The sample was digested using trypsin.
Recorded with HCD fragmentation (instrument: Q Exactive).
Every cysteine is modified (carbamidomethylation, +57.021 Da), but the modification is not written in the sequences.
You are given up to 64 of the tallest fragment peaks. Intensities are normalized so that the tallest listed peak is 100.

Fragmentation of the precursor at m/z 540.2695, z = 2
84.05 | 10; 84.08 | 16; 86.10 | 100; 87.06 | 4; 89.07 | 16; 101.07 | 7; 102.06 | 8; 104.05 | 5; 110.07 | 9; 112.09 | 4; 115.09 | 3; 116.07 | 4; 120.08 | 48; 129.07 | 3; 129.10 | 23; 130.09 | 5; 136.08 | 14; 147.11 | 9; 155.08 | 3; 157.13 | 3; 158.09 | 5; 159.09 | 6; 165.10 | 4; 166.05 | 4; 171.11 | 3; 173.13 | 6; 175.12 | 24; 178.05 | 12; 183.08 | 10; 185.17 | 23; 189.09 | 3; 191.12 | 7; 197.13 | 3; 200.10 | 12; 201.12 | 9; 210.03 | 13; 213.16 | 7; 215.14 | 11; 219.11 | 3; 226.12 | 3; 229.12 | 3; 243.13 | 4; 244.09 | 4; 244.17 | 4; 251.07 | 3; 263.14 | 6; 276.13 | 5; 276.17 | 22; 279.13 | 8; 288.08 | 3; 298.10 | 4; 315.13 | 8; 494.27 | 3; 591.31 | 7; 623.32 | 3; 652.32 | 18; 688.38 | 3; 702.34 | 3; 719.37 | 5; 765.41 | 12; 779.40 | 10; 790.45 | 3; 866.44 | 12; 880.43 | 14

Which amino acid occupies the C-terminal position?
Arginine, symbol R.

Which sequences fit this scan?
1. AQDIGAWYR: secure, 98%

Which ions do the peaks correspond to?
Q-NH3 immonium 84.05 | L/I immonium 86.10 | Q immonium 101.07 | R-NH3 immonium 112.09 | Y immonium 136.08 | y(1)-NH3 158.09 | W immonium 159.09 | y(1) 175.12 | b(2)-NH3 183.08 | b(2) 200.10 | b(3)-NH3 298.10 | b(3) 315.13 | y(5) 652.32 | y(6) 765.41 | y(7) 880.43

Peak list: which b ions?
b2 and b3.

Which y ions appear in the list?
y1, y5, y6 and y7.

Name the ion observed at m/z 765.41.
At m/z 765.41: y(6), corresponding to the last 6 residues (IGAWYR), charge 1+.